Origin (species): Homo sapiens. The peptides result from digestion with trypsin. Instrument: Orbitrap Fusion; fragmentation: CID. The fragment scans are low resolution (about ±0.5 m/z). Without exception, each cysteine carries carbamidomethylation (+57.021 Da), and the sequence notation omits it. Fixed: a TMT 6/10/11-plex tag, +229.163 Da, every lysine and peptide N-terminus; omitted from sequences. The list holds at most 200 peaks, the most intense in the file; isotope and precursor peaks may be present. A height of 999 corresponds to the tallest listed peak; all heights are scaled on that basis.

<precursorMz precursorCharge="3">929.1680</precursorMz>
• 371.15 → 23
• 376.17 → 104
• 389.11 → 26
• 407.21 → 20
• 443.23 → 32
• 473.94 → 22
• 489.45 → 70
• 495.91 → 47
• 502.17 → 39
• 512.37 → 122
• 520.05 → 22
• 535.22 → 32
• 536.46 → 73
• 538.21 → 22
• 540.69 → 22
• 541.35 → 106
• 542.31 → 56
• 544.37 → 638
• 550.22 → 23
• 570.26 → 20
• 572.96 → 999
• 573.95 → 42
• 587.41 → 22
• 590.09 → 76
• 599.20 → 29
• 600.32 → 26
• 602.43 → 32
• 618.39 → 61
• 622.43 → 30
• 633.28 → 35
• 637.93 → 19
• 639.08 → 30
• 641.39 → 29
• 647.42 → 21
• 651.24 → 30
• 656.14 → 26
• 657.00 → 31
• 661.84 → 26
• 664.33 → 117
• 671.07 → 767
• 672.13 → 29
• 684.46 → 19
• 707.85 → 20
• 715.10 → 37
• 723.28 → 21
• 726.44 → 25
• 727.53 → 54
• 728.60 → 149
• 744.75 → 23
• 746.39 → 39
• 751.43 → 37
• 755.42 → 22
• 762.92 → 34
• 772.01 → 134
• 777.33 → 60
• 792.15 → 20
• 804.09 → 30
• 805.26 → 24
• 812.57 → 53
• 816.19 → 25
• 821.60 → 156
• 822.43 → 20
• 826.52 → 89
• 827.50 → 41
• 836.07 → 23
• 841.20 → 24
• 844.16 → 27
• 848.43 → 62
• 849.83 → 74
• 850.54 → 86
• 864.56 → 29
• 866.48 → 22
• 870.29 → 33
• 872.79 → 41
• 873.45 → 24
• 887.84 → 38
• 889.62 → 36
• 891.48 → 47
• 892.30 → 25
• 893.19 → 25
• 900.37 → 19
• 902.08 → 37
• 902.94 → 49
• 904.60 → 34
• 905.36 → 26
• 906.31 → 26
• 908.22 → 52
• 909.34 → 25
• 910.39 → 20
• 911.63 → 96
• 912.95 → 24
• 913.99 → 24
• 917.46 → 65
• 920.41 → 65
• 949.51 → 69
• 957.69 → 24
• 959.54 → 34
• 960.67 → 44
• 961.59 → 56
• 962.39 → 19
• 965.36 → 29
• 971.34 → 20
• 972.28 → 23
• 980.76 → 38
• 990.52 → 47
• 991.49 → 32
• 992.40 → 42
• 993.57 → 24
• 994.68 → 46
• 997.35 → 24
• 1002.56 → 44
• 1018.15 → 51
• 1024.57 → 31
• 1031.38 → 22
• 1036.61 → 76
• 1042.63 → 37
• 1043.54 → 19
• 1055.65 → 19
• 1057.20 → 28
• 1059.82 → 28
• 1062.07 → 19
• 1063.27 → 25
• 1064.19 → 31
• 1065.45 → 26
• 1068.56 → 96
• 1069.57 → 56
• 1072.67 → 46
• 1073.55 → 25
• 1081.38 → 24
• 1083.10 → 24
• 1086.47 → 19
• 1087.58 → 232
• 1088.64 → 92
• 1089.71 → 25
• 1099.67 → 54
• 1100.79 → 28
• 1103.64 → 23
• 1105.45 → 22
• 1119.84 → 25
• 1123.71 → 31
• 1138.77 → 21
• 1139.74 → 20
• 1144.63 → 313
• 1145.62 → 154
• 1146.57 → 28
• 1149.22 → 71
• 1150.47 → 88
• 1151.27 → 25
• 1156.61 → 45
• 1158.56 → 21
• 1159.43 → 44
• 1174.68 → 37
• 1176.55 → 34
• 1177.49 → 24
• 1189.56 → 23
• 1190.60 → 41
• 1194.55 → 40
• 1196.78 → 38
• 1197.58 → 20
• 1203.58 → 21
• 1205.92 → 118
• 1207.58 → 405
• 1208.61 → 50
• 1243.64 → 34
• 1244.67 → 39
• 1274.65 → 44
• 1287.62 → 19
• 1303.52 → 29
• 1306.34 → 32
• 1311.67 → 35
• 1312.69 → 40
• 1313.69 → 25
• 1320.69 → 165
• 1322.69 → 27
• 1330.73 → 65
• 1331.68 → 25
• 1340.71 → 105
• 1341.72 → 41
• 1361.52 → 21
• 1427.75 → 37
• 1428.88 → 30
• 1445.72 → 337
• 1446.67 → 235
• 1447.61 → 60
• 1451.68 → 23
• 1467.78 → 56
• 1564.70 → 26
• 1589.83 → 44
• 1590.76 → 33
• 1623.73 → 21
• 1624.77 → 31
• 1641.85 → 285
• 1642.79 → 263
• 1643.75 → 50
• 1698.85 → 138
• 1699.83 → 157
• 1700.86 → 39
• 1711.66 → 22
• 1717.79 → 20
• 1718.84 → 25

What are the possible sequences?
VLVWVTDGGSSDPVGPPM[Oxidation]QELK
Match confidence: very strong, 99%
Other contenders: -

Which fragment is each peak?
y1 (376.17) | b3 (541.35) | y7++ (544.37) | y8++ (572.96) | y3 (618.39) | y10++ (671.07) | b4 (727.53) | y11++ (728.60) | y4 (746.39) | y12++ or b13++ (772.01) | b14++ (821.60) | b5 (826.52) | b5 isotope (827.50) | y6 (990.52) | y6 isotope (991.49) | b7 (1042.63) | b7 isotope (1043.54) | y7 (1087.58) | y7 isotope (1088.64) | b8 (1099.67) | b8 isotope (1100.79) | y8 (1144.63) | y8 isotope (1145.62) | b9 (1156.61) | b21++ (1205.92) | b11 (1330.73) | b11 isotope (1331.68) | y10 (1340.71) | y10 isotope (1341.72) | b12 (1445.72) | b12 isotope (1446.67) | b14 (1641.85) | b14 isotope (1642.79) | b15 (1698.85) | b15 isotope (1699.83)

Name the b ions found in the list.
b3, b4, b5, b7, b8, b9, b11, b12, b14, b15 and b21.